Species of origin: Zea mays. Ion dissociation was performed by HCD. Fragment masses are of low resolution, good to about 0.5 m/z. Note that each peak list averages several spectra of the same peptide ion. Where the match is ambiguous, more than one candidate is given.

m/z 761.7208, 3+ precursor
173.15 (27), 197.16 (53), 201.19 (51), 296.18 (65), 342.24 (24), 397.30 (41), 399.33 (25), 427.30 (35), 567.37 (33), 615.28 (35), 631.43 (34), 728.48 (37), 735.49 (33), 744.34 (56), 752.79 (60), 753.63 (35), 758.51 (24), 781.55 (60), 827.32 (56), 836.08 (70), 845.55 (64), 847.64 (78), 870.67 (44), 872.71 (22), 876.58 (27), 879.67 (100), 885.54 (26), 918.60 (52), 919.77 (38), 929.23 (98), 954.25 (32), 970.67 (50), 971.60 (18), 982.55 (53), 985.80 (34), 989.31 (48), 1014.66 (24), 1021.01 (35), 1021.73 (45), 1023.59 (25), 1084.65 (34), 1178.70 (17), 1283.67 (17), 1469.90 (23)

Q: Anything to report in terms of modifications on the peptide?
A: Yes. To report: oxidation on M17.

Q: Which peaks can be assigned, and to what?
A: y3 (397.30), y5 (631.43), y6 (744.34), y7 (845.55), y8 (982.55), y14^2 (836.08), y15^2 (879.67), y16^2 (929.23), y17^2 (985.80), y18^2 (1021.01), b4 (427.30), b15^2 (827.32), b16^2 (870.67), y13-H2O^2 (758.51), b3-H2O (296.18), b9-H2O (876.58), b10-H2O (1023.59), b12-H2O (1283.67), a4 (399.33)

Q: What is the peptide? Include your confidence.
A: EIAIVSHSGFLFHTLSM[+15.9949]YSK
Confidence: 99%

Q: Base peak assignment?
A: That's y15^2 at m/z 879.67, in other words the last 15 residues (SHSGFLFHTLSMYSK), charge 2+.

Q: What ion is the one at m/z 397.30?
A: The peak at m/z 397.30 comes from y3, that is, the last 3 residues (YSK), charge 1+.

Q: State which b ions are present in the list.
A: b4, b15 and b16.